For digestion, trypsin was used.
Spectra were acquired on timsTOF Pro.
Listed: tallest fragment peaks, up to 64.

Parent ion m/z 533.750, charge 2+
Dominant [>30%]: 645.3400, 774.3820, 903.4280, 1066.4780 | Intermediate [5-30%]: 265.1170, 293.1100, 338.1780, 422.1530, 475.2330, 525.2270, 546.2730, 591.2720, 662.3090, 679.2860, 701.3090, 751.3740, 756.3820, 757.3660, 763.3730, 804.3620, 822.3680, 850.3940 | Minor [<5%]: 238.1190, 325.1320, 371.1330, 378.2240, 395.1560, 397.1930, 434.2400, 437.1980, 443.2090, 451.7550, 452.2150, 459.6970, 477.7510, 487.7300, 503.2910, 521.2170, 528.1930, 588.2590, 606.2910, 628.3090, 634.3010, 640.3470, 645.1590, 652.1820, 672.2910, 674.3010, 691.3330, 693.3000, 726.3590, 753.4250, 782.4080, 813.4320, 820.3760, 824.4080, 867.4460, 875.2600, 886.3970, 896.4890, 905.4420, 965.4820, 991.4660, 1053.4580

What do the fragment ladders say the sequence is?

Precursor m/z = 533.750, charge = 2+, neutral mass = 1065.485 Da.

Reading from the C-terminal end, the y series starts at water plus a proton (19.018):
y2 338.1780: +319.1602 = a gap, perhaps R + Y
y3 475.2330: +137.0550 = H
y4 546.2730: +71.0400 = A
y5 645.3400: +99.0670 = V
y6 774.3820: +129.0420 = E
y7 903.4280: +129.0460 = E
From the final y ion to the whole peptide (MH+): 163.06 = Y

Here is the b series, read from the N-terminus and starting from a proton (1.007):
b2 293.1100: +292.1027 = a gap, perhaps E + Y
b3 422.1530: +129.0430 = E
b4 521.2170: +99.0640 = V

That gives YEEVAH<319.1602>; these steps do not settle the rest.

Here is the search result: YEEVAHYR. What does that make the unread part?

319.1602 = YR (calculated 319.164)
The whole peptide comes to 1065.488 Da, against 1065.485 measured.

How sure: very strong, 99%
Labelled peaks:
m/z 265.1170: a2
m/z 293.1100: b2
m/z 338.1780: y2
m/z 422.1530: b3
m/z 443.2090: y7-18^2+
m/z 452.2150: y7^2+
m/z 475.2330: y3
m/z 521.2170: b4
m/z 525.2270: prec-17^2+
m/z 546.2730: y4
m/z 628.3090: y5-17
m/z 645.3400: y5
m/z 774.3820: y6
m/z 886.3970: y7-17
m/z 903.4280: y7
m/z 1066.4780: prec